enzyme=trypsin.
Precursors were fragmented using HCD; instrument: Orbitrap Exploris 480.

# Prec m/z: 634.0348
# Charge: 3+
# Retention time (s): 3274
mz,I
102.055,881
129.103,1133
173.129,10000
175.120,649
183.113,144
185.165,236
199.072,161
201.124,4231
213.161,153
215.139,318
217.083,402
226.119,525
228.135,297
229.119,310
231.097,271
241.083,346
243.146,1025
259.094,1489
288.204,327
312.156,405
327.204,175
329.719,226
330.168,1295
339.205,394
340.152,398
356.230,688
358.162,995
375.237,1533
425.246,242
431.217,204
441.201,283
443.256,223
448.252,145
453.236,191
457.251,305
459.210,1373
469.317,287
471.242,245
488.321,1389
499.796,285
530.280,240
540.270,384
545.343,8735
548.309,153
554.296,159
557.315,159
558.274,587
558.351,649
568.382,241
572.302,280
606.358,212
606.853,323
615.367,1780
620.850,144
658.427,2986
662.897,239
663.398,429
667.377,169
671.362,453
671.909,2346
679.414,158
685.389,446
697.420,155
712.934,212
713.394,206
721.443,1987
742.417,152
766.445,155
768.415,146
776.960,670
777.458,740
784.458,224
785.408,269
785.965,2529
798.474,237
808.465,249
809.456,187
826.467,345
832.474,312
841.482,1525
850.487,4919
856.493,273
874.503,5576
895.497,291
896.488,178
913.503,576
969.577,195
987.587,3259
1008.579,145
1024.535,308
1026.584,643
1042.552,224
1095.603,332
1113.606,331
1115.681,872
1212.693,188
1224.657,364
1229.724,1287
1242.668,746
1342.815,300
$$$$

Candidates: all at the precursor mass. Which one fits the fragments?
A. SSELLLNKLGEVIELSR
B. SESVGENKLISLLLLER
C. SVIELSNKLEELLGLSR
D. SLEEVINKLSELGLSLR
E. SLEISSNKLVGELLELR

Candidate D, SLEEVINKLSELGLSLR. Matched b and y ions: 5 for A, 3 for B, 8 for C, 29 for D and 9 for E.

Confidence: 0.99
Annotation:
102.055  imm E
173.129  a2
175.120  y1
183.113  b2-H2O
185.165  int(VI-CO)
199.072  int(SE-H2O)
201.124  b2
213.161  int(VI)
217.083  int(SE)
228.135  int(IN)
229.119  int(EV)
231.097  int(EE-CO)
241.083  int(EE-H2O)
243.146  int(NK)
259.094  int(EE)
288.204  y2
312.156  b3-H2O
327.204  int(VIN)
329.719  y6²⁺
330.168  b3
340.152  int(EEV-H2O)
356.230  int(INK)
358.162  int(EEV)
375.237  y3
431.217  a4
441.201  b4-H2O
448.252  b8-H2O²⁺
457.251  b8²⁺
459.210  b4
469.317  int(INKL)
488.321  y4
530.280  a5
540.270  b5-H2O
545.343  y5
548.309  b10-H2O²⁺
557.315  b10²⁺
558.274  b5
558.351  y10²⁺
606.358  y11-H2O²⁺
606.853  y11-NH3²⁺
615.367  y11²⁺
658.427  y6
663.398  y12-NH3²⁺
671.362  b6
671.909  y12²⁺
712.934  y13-NH3²⁺
721.443  y13²⁺
776.960  y14-H2O²⁺
777.458  y14-NH3²⁺
785.408  b7
785.965  y14²⁺
841.482  y15-H2O²⁺
850.487  y15²⁺
856.493  y8-H2O
874.503  y8
895.497  b8-H2O
913.503  b8
969.577  y9-H2O
987.587  y9
1008.579  b9-H2O
1026.584  b9
1095.603  b10-H2O
1115.681  y10
1212.693  y11-NH3
1224.657  b11-H2O
1229.724  y11
1242.668  b11
1342.815  y12